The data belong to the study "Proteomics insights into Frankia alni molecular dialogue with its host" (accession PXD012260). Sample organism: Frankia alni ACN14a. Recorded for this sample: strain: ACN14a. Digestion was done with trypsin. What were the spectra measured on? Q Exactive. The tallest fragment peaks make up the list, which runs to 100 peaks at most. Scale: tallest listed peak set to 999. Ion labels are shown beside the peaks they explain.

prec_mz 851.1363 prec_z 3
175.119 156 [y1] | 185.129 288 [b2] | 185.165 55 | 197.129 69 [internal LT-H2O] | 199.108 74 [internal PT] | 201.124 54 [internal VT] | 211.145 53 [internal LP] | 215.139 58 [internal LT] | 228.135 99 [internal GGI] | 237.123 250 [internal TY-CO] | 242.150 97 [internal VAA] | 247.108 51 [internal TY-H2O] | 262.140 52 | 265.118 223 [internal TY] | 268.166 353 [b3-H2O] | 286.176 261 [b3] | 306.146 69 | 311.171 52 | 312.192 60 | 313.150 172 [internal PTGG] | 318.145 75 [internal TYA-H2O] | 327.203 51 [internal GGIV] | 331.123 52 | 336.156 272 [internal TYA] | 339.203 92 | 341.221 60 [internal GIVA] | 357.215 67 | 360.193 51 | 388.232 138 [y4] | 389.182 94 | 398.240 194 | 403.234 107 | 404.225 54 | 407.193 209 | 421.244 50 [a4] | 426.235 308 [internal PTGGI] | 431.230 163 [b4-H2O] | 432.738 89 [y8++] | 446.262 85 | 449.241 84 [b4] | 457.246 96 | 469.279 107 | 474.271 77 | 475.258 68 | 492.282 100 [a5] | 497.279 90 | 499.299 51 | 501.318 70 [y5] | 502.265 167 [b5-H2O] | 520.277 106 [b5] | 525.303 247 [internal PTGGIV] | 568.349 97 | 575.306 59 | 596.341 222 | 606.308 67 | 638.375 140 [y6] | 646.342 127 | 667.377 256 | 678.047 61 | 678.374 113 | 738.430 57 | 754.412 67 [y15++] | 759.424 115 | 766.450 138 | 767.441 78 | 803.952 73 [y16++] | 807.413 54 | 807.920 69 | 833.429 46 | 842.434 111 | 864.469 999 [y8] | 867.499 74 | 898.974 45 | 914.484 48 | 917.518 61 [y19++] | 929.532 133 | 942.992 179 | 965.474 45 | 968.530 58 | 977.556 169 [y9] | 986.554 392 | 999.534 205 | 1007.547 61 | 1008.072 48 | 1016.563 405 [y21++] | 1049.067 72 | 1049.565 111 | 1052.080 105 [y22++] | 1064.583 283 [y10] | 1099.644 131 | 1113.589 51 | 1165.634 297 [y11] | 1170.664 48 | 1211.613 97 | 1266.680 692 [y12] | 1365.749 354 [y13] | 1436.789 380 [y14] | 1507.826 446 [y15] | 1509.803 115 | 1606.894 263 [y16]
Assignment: ALTYAPTGGIVAAVTTSLPEHIGGVR, confident
Formula: C114H187N31O35; Calculated monoisotopic mass: 2550.3806 Da; Precursor error: +2.5 ppm; Explained intensity: 63%; Bond coverage: 18 of 25; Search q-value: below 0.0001; From protein: Trehalase (FRAAL4527, Q0RH64); Protein's organism: Frankia alni; Neutral mass: 2550.387 Da